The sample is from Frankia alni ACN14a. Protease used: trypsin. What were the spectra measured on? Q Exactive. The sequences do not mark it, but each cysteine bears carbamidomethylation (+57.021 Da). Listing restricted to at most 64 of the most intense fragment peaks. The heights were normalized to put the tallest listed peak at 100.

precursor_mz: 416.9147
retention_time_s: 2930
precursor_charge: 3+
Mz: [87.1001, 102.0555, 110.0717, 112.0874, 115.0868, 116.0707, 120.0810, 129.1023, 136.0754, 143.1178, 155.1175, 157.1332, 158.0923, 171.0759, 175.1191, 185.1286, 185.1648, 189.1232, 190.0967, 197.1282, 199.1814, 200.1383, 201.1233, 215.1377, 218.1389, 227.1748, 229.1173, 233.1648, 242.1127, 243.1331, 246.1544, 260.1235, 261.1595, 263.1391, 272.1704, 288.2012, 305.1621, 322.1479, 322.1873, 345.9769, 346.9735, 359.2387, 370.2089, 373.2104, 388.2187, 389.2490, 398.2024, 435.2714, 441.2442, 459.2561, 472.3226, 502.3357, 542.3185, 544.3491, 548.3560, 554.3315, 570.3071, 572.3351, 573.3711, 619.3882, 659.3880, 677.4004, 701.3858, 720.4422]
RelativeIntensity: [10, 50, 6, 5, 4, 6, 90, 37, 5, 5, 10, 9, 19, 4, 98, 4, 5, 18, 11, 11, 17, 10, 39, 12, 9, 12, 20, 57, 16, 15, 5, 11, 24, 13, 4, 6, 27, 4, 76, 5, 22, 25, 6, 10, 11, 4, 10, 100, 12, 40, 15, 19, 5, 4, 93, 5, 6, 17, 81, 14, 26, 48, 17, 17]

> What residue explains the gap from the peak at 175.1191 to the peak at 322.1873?
The peaks are 147.0682 apart, matching phenylalanine (F) with residue mass 147.0684.

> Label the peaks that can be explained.
102.06 is imm(E) | 112.09 is imm(R-NH3) | 120.08 is imm(F) | 157.13 is int. AL-CO | 158.09 is y1-NH3 | 175.12 is y1 | 185.13 is int. AL | 199.18 is int. LL-CO | 200.14 is b2 | 215.14 is int. LE-CO | 218.14 is y3^2 | 227.17 is int. LL | 242.11 is int. STA-H2O | 243.13 is int. LE | 260.12 is int. STA | 305.16 is y2-NH3 | 322.19 is y2 | 370.21 is b4-H2O | 373.21 is int. STAL | 388.22 is b4 | 435.27 is y3 | 441.24 is b5-H2O | 459.26 is b5 | 544.35 is a6 | 548.36 is y4 | 554.33 is b6-H2O | 572.34 is b6 | 659.39 is y5-H2O | 677.40 is y5 | 701.39 is b7

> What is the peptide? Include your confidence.
#1 AKSTALELLFR (confidence 99%)
Likely also present: LFALITR, charge 2, m/z 417.27; its peaks: 261.16 is b2 | 389.25 is y3 | 502.34 is y4 | 573.37 is y5 | 720.44 is y6